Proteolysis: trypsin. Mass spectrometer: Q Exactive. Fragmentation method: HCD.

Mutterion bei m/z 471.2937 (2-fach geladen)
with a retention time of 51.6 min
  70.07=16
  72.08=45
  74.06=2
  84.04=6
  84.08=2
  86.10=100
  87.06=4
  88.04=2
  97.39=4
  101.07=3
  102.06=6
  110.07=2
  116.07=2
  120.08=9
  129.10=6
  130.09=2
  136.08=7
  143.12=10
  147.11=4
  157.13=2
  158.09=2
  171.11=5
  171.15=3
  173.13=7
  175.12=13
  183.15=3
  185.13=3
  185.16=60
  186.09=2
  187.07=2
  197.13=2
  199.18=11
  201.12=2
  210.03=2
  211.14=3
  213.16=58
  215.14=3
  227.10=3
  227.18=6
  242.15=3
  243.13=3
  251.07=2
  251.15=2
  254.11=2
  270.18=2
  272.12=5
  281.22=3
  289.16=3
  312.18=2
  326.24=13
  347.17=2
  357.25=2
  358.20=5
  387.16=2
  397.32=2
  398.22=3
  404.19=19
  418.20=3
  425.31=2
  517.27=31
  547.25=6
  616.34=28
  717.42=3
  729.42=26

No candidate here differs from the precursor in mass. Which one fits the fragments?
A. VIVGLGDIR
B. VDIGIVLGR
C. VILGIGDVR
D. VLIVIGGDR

Candidate D. Series b and y, matched ions: 3 for A, 1 for B, 5 for C and 9 for D.

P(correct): 0.99
What each peak is: 86.10 immonium L/I, 185.16 a2, 213.16 b2, 72.08 immonium V, 517.27 y5, 616.34 y6, 729.42 y7, 404.19 y4, 326.24 b3, 175.12 y1, 199.18 internal LI-CO, 143.12 internal IG-CO, 227.18 internal LI, 171.11 internal IG, 347.17 y3, 425.31 b4, 270.18 internal VIG, 387.16 y4-NH3, 397.32 a4, 158.09 y1-NH3, 88.04 immonium D